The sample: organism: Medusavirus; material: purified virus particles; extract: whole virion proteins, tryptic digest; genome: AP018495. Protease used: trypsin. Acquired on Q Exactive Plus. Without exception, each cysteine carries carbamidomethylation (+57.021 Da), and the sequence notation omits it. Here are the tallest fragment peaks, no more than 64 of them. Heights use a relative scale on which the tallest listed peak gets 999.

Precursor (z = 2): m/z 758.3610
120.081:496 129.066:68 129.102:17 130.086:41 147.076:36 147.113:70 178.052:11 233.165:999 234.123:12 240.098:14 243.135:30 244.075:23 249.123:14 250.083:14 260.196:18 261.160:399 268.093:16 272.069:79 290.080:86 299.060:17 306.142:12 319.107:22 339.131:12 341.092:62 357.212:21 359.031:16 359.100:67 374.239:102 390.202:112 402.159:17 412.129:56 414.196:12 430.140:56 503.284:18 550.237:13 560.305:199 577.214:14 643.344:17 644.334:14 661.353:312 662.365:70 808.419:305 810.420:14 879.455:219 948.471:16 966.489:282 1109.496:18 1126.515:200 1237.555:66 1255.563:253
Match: FIECSAFTGENLK [0.99]
PTMs: only the fixed ones
Elemental formula: C67H102N16O22S
Monoisotopic mass: 1514.7075 Da
Intensity explained: 88%
Bond coverage: 11 of 12
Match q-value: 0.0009
Neutral mass: 1514.707 Da
Stretches of unproven order: F1-I2
Labelled peaks: 120.081 -> immonium F, 129.102 -> y(1)-H2O, 130.086 -> y(1)-NH3, 147.113 -> y(1), 233.165 -> a(2), 243.135 -> internal IE, 249.123 -> internal FT, 260.196 -> y(2), 261.160 -> b(2), 272.069 -> internal EC-H2O, 290.080 -> internal EC, 306.142 -> internal SAF, 319.107 -> internal CSA, 357.212 -> y(3)-NH3, 374.239 -> y(3), 390.202 -> b(3), 402.159 -> internal TGEN, 414.196 -> internal GENL, 503.284 -> y(4), 550.237 -> b(4), 560.305 -> y(5), 643.344 -> y(6)-H2O, 661.353 -> y(6), 808.419 -> y(7), 879.455 -> y(8), 948.471 -> y(9)-H2O, 966.489 -> y(9), 1109.496 -> y(10)-NH3, 1126.515 -> y(10), 1237.555 -> y(11)-H2O, 1255.563 -> y(11)